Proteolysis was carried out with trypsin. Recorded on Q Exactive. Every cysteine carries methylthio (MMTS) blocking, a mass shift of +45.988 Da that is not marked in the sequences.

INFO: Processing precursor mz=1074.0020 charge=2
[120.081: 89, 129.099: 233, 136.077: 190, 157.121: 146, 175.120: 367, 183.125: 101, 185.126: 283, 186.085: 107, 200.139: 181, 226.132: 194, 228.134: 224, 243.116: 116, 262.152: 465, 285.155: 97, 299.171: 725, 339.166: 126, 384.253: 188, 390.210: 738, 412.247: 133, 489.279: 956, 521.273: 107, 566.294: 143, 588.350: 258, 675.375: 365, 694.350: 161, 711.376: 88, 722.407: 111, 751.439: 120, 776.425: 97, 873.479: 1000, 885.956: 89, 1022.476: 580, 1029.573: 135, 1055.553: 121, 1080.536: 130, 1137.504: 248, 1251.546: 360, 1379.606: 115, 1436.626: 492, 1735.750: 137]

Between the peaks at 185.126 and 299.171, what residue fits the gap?
They sit 114.045 apart, and that matches asparagine (N) (residue mass 114.043).

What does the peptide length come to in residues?
The peptide is 20 residues long.

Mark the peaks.
y1	175.120
y2	262.152
y3	390.210
y4	489.279
y5	588.350
y6	675.375
y7	776.425
y8	873.479
y9	1022.476
y10	1137.504
y11	1251.546
y12	1379.606
y13	1436.626
y16	1735.750
b2	185.126
b3	299.171
b7	711.376
b6-NH3	566.294
b7-NH3	694.350
internal-NL-CO	200.139
internal-NL	228.134
internal-NLG	285.155

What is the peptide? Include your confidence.
LANLGNQGQNDCPTSVVQSR
Conf.: 99%

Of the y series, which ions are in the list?
y1, y2, y3, y4, y5, y6, y7, y8, y9, y10, y11, y12, y13 and y16.

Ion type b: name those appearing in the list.
b2, b3 and b7.